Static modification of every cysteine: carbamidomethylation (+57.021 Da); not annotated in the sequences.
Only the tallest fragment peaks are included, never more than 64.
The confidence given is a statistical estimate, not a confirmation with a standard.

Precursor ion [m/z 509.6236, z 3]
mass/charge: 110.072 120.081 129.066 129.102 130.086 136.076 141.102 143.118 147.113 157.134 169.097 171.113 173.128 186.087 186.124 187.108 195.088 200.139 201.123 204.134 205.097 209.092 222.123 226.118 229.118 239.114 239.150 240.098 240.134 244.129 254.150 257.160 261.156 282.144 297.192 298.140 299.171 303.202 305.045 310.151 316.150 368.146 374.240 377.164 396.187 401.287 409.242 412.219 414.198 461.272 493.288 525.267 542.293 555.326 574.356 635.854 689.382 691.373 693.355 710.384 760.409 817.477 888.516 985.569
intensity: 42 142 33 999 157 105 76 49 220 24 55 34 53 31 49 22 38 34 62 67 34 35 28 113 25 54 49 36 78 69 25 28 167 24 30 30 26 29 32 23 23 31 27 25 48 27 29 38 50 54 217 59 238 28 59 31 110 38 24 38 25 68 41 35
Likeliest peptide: KQGIDPAKDLSINK (0.99)
Modified residues: none
Precursor error: +1.7 ppm
Intensity explained: 78%
Backbone bonds with an ion: 10 of 13
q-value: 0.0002
Residues the ladder does not order: K1-Q2, G3-D5
Fragment assignments: 120.081 (b2-H2O 2+); 129.102 (y1-H2O); 130.086 (y1-NH3); 141.102 (int(PA-CO)); 143.118 (int(GI-CO)); 147.113 (y1); 169.097 (int(PA)); 171.113 (int(GI)); 173.128 (int(LS-CO)); 186.087 (int(QG)); 200.139 (int(AK)); 201.123 (int(LS)); 229.118 (int(ID)); 239.150 (b2-H2O); 240.134 (b2-NH3); 244.129 (y2-NH3); 257.160 (b2); 261.156 (y2); 297.192 (int(PAK)); 298.140 (int(DLS-H2O)); 299.171 (int(QGI)); 316.150 (int(DLS)); 374.240 (y3); 409.242 (y7 2+); 412.219 (int(DPAK)); 414.198 (int(QGID)); 461.272 (y4); 493.288 (y9 2+); 525.267 (b5-NH3); 542.293 (b5); 574.356 (y5); 635.854 (y12 2+); 689.382 (y6); 691.373 (y13-NH3 2+); 693.355 (b7-NH3); 710.384 (b7); 817.477 (y7); 888.516 (y8); 985.569 (y9)

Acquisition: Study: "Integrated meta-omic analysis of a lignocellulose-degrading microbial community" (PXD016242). Sample conditions: organism: SEM1b microbial consortium (Ruminiclostridium thermocellum, Coprothermobacter proteolyticus, Methanothermobacter thermautotrophicus and others); material: cells from culture; medium: spruce cellulose medium; time: 23 h. Protein digestion was performed with trypsin. Which instrument and fragmentation? Q Exactive and HCD.